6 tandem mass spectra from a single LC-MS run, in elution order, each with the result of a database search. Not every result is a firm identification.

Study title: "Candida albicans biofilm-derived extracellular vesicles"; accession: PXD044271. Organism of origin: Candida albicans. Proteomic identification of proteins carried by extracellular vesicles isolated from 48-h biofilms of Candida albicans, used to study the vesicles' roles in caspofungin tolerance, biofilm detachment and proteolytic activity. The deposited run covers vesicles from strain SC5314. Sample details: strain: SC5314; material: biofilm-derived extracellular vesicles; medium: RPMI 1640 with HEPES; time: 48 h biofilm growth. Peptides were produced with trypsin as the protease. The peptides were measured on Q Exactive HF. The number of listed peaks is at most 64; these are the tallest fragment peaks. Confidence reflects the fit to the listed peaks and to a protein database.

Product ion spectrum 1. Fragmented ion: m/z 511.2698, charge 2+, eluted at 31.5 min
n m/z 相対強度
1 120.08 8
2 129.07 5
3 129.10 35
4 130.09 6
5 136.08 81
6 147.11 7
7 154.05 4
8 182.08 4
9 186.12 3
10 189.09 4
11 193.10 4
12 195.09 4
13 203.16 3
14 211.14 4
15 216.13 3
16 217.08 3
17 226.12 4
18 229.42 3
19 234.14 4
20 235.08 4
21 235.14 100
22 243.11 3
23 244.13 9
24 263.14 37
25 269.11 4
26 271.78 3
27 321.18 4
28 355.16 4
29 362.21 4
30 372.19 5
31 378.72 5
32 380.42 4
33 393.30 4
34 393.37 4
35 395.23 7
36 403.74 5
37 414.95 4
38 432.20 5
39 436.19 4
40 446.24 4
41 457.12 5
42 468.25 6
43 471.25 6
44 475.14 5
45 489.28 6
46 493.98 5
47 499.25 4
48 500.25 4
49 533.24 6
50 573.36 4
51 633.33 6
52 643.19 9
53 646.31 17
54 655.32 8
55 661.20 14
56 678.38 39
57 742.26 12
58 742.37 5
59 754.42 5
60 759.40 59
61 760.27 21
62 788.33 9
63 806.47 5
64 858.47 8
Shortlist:
- YVIEQQNK (prob. 90%)
Molecular formula: C45H72N12O15
Mass error: +1.0 ppm
Protein match: 6-phosphogluconolactonase-like protein (SOL3, Q59PZ6)
Protein's organism: Candida albicans
Stretches of unproven order: E4-N7
Ion assignments:
235.14	a2
136.08	immonium Y
759.40	y6
263.14	b2
129.10	y1-H2O
646.31	y5
244.13	y2-NH3
858.47	y7
147.11	y1
130.09	y1-NH3
742.37	y6-NH3
372.19	y3-NH3
500.25	y4-NH3
499.25	internal-IEQQ
243.11	internal-QN

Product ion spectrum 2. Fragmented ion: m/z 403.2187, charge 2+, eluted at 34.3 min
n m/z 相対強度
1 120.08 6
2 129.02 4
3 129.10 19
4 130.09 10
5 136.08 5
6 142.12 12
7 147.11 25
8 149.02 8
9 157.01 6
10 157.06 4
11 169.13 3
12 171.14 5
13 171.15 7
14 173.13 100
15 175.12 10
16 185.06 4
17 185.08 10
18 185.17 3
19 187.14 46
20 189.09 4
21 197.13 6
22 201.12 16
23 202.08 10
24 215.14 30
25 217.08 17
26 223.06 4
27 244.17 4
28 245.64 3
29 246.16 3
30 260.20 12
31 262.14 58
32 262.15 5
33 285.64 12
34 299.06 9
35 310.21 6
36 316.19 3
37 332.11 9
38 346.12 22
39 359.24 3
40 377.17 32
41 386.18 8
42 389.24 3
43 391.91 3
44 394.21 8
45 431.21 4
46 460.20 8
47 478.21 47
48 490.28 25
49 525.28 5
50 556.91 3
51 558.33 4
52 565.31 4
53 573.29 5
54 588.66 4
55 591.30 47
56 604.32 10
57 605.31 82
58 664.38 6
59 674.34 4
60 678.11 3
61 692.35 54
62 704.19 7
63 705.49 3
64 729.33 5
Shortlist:
- LSTELDK (prob. 65%)
- something else (prob. 35%)
Ion assignments:
173.13	a2
605.31	y5
262.14	y2
692.35	y6
147.11	y1
129.10	y1-H2O
201.12	b2
130.09	y1-NH3
394.21	prec-H2O^2
431.21	b4
674.34	y6-H2O

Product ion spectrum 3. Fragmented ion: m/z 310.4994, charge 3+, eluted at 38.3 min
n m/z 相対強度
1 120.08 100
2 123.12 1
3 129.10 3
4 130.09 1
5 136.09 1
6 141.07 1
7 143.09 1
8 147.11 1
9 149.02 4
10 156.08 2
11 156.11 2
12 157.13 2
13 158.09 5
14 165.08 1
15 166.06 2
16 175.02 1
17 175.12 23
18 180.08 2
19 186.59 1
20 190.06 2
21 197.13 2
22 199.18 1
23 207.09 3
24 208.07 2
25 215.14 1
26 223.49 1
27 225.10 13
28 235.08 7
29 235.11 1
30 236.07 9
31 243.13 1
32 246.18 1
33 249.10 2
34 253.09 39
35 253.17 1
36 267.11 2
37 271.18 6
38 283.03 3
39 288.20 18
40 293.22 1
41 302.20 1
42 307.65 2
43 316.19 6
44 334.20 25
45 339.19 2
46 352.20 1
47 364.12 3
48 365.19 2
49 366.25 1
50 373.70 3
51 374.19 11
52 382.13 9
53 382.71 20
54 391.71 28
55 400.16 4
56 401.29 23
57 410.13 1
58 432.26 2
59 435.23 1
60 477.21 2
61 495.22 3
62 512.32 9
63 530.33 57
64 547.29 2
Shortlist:
- DEHFIIR (prob. 40%)
- something else (prob. 60%)
Ion assignments:
120.08	immonium F
401.29	y3
175.12	y1
288.20	y2
382.13	b3
271.18	y2-NH3
158.09	y1-NH3
364.12	b3-H2O

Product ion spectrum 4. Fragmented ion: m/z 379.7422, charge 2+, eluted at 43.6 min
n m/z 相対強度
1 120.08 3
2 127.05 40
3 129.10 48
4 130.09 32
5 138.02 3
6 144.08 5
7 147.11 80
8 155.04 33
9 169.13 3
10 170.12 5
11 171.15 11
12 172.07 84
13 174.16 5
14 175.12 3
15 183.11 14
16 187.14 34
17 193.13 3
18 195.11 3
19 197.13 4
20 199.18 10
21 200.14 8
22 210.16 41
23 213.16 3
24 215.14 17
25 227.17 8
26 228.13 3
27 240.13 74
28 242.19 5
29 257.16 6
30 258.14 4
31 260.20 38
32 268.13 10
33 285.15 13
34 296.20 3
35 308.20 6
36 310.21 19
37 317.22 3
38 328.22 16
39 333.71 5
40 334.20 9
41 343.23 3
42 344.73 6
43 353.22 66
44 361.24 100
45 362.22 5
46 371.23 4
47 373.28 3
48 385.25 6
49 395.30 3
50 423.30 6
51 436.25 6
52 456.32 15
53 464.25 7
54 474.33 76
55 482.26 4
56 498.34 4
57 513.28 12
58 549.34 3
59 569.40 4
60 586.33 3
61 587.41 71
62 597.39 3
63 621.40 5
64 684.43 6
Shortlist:
- GNLLTIK (prob. 90%)
Molecular formula: C34H63N9O10
Mass error: +0.1 ppm
Protein match: Glyoxalase 3 (GLX3, Q5AF03)
Protein's organism: Candida albicans
Stretches of unproven order: G1-N2
Ion assignments:
361.24	y3
172.07	b2
147.11	y1
474.33	y4
587.41	y5
129.10	y1-H2O
260.20	y2
187.14	internal-LT-CO
155.04	b2-NH3
130.09	y1-NH3
310.21	internal-LLT-H2O
215.14	internal-LT
328.22	internal-LLT
456.32	y4-H2O
285.15	b3
268.13	b3-NH3
199.18	internal-LL-CO
227.17	internal-LL
200.14	internal-NL-CO
257.16	a3
684.43	y6-NH3
144.08	a2
242.19	y2-H2O
482.26	b5-NH3
197.13	internal-LT-H2O
371.23	prec-NH3^2
569.40	y5-H2O
228.13	internal-NL
343.23	y3-H2O

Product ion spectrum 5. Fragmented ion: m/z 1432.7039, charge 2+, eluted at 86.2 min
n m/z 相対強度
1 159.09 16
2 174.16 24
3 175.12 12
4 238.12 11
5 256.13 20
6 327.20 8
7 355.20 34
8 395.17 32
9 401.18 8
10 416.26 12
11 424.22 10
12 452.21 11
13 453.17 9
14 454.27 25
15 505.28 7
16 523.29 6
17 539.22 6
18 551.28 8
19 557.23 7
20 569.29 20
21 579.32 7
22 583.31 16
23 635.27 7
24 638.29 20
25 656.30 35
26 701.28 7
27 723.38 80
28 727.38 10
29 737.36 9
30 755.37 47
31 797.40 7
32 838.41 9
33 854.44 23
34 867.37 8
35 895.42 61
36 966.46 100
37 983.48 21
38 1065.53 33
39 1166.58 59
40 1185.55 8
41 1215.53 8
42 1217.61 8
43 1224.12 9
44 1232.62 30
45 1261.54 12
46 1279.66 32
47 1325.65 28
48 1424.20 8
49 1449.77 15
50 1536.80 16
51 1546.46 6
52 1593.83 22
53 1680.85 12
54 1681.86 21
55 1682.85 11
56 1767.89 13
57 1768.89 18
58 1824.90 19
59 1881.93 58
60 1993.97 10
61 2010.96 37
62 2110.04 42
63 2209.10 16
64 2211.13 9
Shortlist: not identified

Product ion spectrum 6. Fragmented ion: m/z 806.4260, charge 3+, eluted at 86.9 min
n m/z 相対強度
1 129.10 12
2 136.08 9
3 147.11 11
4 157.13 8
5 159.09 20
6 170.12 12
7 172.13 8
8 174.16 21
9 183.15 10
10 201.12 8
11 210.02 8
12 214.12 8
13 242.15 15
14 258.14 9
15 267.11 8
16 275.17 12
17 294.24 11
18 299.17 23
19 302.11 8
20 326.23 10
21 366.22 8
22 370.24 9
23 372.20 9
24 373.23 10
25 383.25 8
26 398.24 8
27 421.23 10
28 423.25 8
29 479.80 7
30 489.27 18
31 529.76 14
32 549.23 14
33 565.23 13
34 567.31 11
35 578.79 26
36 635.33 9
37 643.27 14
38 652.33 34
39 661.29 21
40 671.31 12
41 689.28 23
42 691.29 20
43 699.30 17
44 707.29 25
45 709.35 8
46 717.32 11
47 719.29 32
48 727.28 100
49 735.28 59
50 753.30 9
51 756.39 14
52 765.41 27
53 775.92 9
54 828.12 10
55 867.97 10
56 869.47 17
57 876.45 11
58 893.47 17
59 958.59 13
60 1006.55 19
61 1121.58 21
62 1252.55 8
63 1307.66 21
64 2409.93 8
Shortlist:
- LANVSVGDILQWDLQLYDVQK (prob. 99%)
Molecular formula: C110H173N27O34
Mass error: -3.2 ppm
Protein match: Metalloaminopeptidase (LAP41, A0A1D8PJE0)
Protein's organism: Candida albicans
Stretches of unproven order: L1-N3, S5-D8, L10-Q11, D18-V19
Ion assignments:
652.33	y5
765.41	y6
299.17	b3
1121.58	y9
1307.66	y10
159.09	immonium W
1006.55	y8
489.27	y4
893.47	y7
869.47	b9
756.39	b8
275.17	y2
129.10	y1-H2O
876.45	y7-NH3
147.11	y1
567.31	b6-NH3
136.08	immonium Y
370.24	a4
258.14	y2-NH3
398.24	b4
157.13	a2
709.35	y11-H2O^2